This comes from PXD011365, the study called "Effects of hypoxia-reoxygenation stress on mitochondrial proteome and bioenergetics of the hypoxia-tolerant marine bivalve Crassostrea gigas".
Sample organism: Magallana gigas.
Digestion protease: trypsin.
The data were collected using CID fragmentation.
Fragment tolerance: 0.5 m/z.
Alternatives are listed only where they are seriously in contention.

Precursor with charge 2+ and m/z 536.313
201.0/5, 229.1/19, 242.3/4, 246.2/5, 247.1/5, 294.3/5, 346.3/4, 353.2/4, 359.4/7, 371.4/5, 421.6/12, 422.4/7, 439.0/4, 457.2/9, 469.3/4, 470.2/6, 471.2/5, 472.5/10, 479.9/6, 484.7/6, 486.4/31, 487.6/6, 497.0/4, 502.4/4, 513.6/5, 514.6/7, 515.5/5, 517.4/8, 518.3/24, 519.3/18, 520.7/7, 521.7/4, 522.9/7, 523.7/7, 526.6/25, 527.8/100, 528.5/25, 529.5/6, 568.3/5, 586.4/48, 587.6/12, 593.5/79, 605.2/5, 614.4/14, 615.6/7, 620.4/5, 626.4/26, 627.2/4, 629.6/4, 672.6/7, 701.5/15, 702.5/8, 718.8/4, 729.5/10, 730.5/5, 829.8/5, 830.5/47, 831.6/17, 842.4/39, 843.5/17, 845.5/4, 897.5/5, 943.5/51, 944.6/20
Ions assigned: y2 at 246.2; y3 at 359.4; y5 at 586.4; y6 at 701.5; y7 at 830.5; y8 at 943.5; b2 at 242.3; b3 at 371.4; b4 at 486.4; b8 at 897.5; y2-NH3 at 229.1; b3-H2O at 353.2; b4-NH3 at 469.3; y4 or y8^2 at 472.5; y5 13C at 587.6; y6 13C at 702.5; y7 13C at 831.6; y8 13C at 944.6
Best match: KLEDNLLAR - firm, 99%
Formula: C46H82N14O15 | Calculated mass: 1070.6084 Da | Backbone bonds with an ion: 7 of 8 | Measured neutral mass: 1070.611 Da